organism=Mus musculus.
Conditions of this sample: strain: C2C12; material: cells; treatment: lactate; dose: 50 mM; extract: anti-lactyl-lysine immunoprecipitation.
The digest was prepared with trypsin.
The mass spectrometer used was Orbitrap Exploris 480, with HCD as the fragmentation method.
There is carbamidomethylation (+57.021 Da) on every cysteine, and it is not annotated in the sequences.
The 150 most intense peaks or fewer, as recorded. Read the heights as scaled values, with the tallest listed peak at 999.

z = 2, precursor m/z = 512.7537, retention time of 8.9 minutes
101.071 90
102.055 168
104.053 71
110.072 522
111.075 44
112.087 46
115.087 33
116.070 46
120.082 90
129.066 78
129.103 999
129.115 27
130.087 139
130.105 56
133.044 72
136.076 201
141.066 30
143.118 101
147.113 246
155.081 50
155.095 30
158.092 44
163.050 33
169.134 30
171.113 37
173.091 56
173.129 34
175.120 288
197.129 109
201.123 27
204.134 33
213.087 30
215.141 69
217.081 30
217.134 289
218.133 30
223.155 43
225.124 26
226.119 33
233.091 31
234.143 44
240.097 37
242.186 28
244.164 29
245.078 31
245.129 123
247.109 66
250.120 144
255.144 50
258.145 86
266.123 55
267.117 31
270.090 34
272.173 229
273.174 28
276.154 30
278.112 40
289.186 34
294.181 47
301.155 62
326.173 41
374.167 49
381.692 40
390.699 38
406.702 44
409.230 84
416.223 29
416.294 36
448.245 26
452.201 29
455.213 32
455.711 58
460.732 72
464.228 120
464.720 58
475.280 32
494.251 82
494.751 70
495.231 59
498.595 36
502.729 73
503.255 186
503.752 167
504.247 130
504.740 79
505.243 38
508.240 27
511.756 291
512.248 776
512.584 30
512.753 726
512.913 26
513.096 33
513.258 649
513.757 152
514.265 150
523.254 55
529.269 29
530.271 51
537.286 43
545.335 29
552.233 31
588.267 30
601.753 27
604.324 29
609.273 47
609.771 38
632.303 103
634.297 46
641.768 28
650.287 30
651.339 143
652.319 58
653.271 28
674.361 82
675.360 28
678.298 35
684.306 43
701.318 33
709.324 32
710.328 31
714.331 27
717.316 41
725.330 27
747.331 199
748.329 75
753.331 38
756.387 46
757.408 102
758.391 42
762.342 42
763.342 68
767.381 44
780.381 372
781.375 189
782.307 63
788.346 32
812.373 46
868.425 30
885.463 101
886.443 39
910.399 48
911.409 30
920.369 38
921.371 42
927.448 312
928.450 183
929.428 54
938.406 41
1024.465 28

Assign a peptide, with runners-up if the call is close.
- PFENQHPR | firm

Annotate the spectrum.
175.120 → y1
272.173 → y2
409.230 → y3
537.286 → y4
651.339 → y5
326.173 → y5^2
780.381 → y6
390.699 → y6^2
927.448 → y7
464.228 → y7^2
245.129 → b2
374.167 → b3
753.331 → b6
158.092 → y1-NH3
255.144 → y2-NH3
634.297 → y5-NH3
763.342 → y6-NH3
381.692 → y6-H2O^2
910.399 → y7-NH3
455.213 → y7-H2O^2
455.711 → y7-NH3^2
217.134 → a2
504.247 → p-NH3^2
512.753 → p^2
101.071 → Imm-Q
102.055 → Imm-E
110.072 → Imm-H
112.087 → Imm-R-NH3
120.082 → Imm-F
129.115 → Imm-R
111.075 → Imm-H M+1
273.174 → y2 M+1
513.258 → p^2 M+1
513.757 → p^2 M+2
911.409 → y7-NH3 M+1
928.450 → y7 M+1

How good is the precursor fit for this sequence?
By calculation the m/z is 512.7516, which means an error of +4.1 ppm.

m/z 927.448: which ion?
The ion observed at m/z 927.448 is y7. It represents the last 7 residues (FENQHPR), charge 1+.

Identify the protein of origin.
Tight junction protein 1 (Tjp1, P39447), residues 1104 to 1111.

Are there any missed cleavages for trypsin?
Zero.